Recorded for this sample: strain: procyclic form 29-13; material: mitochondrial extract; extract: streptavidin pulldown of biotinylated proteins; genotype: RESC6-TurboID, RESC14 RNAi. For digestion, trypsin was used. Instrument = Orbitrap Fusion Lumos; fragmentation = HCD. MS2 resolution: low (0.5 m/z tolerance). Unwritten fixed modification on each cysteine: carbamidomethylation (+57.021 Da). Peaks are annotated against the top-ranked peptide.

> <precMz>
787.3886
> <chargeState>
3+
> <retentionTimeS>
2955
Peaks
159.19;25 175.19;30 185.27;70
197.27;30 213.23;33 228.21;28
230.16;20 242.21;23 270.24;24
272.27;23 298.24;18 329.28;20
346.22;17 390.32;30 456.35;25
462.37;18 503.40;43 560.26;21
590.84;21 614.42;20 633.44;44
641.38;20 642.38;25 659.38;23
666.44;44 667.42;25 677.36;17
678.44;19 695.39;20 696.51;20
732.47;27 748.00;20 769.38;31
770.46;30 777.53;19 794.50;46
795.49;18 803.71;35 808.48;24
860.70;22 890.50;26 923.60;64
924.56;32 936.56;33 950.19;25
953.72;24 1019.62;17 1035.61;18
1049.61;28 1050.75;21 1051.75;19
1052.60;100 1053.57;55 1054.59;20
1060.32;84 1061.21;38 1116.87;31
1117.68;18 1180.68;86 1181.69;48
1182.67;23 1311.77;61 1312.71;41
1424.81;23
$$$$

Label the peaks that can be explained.
175.19: y1+ +R, 390.32: y3+ +TN, 503.40: y4+ +L, 666.44: y5+ +Y, 794.50: y6+ +Q, 923.60: y7+ +E, 1052.60: y8+ +E, 1311.77: y10+ +MK, 1424.81: y11+ +I, 950.19: y15++, 1060.32: y17++ +GY, 1116.87: y18++ +I, 242.21: b2+ +KI, 462.37: b4+ +GY, 678.44: b6+ +SE, 936.56: b8+ +EE, 1049.61: b9+ +I, 272.27: y2-NH3+, 1035.61: y8-NH3+, 590.84: b10++ or y9++, 777.53: y12++ or y6-NH3+, 1180.68: y9+ or b10+, 667.42: y5+ 13C, 795.49: y6+ 13C, 924.56: y7+ 13C, 1050.75: b9+ 13C, 1053.57: y8+ 13C, 1312.71: y10+ 13C

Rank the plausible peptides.
1. KIGYSEEEIMKEEQYLTNR	firm